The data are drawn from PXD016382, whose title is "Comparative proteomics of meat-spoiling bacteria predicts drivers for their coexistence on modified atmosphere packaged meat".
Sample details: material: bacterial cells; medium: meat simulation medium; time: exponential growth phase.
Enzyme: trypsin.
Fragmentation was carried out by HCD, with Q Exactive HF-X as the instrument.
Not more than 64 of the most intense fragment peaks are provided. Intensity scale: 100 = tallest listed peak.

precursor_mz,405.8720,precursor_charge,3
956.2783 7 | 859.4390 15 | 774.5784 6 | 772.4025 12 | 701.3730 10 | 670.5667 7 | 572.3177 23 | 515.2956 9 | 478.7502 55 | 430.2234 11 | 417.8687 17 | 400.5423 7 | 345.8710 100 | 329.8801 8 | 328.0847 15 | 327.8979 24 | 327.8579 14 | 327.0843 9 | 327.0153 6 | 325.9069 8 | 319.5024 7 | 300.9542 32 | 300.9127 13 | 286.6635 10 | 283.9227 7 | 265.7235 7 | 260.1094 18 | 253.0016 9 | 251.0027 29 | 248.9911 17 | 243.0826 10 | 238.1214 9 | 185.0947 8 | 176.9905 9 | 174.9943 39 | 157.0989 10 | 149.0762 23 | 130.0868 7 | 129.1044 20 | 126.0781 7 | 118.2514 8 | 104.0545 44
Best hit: MQPSAEGPDRK, probability 90%
Elemental formula: C49H82N16O18S
Monoisotopic mass: 1214.5714 Da
Precursor error: +18.7 ppm
Bond coverage: 6 of 10
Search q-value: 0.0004
Protein: PadR family transcriptional regulator (KII88_08520, A0AB35G0Q9)
Residues: 66-76
Assigned peaks: 104.0545 imm(M), 129.1044 y1-H2O, 130.0868 y1-NH3, 243.0826 b2-NH3, 260.1094 b2, 286.6635 y5²⁺, 319.5024 y9³⁺, 430.2234 y8²⁺, 478.7502 y9²⁺, 515.2956 y4, 572.3177 y5, 701.3730 y6, 772.4025 y7, 859.4390 y8